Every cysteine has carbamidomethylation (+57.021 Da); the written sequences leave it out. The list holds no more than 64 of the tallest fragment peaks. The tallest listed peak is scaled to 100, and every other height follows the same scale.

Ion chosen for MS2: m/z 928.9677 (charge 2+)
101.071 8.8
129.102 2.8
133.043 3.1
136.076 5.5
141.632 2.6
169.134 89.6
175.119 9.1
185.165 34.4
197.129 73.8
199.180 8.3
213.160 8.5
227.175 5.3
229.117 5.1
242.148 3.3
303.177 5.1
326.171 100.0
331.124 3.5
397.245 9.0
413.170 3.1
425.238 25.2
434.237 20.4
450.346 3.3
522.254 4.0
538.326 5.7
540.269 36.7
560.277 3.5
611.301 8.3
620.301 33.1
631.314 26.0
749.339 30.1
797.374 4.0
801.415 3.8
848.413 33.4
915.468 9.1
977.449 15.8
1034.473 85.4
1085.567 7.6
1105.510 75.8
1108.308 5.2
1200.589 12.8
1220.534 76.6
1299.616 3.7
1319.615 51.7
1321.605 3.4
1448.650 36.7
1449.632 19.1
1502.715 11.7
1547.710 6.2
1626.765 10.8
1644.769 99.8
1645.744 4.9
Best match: LVPVEVDAGEVEGEGTTR
Confidence: 99%
Calculated mass: 1855.9163 Da; Precursor error: +2.4 ppm; Matched intensity: 84%; Bond coverage: 13 of 17; From protein: Protein SEY1 homolog (Tb10.61.2200, Q388F1); Position in protein: 612-629; Species: Trypanosoma brucei; Observed mass: 1855.921 Da
Peak assignments: y1 = 175.119, y4 = 434.237, y6 = 620.301, y7 = 749.339, y8 = 848.413, y9 = 977.449, y10 = 1034.473, y11 = 1105.510, y12 = 1220.534, y13 = 1319.615, y14 = 1448.650, y15 = 1547.710, y16 = 1644.769, b2 = 213.160, b5 = 538.326, y16-H2O = 1626.765, a2 = 185.165, int. VP-CO = 169.134, int. VP = 197.129, int. VE = 229.117, int. PVE = 326.171, int. VPVE = 425.238, int. PVEVD = 540.269, int. PVEVDA = 611.301

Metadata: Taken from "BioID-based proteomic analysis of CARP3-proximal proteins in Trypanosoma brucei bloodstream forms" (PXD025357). The material is from Trypanosoma brucei. The sample: material: cells; time: bloodstream form. Protease used: trypsin. The mass spectrometer was Q Exactive. Processing: isotope clusters collapsed and converted to charge 1; other peaks left as measured.